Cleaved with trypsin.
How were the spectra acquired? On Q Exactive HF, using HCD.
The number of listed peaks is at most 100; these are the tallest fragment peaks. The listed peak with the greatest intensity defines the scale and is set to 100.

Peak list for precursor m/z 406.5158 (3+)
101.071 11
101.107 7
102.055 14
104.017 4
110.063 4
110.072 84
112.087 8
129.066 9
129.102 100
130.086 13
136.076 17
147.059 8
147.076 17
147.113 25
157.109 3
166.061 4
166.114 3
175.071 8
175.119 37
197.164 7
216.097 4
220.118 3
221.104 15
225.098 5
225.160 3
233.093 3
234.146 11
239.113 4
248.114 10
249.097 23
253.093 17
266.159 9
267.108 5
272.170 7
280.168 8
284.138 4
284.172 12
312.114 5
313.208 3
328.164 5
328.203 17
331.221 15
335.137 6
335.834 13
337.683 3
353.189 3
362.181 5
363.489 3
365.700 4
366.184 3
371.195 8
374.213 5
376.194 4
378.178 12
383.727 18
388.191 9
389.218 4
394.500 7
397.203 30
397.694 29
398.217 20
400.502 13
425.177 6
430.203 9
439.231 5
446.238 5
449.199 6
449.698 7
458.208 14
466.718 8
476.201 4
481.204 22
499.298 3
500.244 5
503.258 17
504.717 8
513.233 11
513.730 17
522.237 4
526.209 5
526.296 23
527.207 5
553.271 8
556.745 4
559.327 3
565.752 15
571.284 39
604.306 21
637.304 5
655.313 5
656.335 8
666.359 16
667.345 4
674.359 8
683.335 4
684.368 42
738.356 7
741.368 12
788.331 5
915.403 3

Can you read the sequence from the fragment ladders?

Converting the precursor at m/z 406.5158 (3+) to neutral mass gives 1216.526 Da.

For the y series, read from the C-terminus and start from water plus a proton (19.018):
y1 175.119: +156.101 = R
y2 272.170: +97.051 = P
y4 446.238: +174.068 = a mass that would fit S + S
y5 503.258: +57.020 = G
y6 604.306: +101.048 = T
y7 741.368: +137.062 = H
y? 915.403: +174.035 = unidentified residues
Difference between MH+ and the last y ion: 302.13 = unidentified residues

The steps fix (302.13 Da)(174.035 Da)HTG(174.068 Da)PR, where a mass stands for residues that they leave open.

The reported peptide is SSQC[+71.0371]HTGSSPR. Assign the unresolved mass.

302.13: SSQ, 302.123 by calculation
174.035: C[+71.0371], 174.046 by calculation
174.068: SS, 174.064 by calculation
Peptide mass: 1216.525 Da (calculated).

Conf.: fairly high, 90%
Ions assigned:
101.071,Q immonium
110.072,H immonium
112.087,R-17 immonium
147.076,a2
157.109,y1-18
175.071,b2
175.119,y1
272.170,y2
362.181,y7-18(2+)
446.238,y4
449.199,y8-18(2+)
449.698,y8-17(2+)
458.208,y8(2+)
503.258,y5
513.233,y9-18(2+)
513.730,y9-17(2+)
522.237,y9(2+)
527.207,internal-SQC[+71.0371]H
556.745,y10-18(2+)
565.752,y10(2+)
604.306,y6
741.368,y7
915.403,y8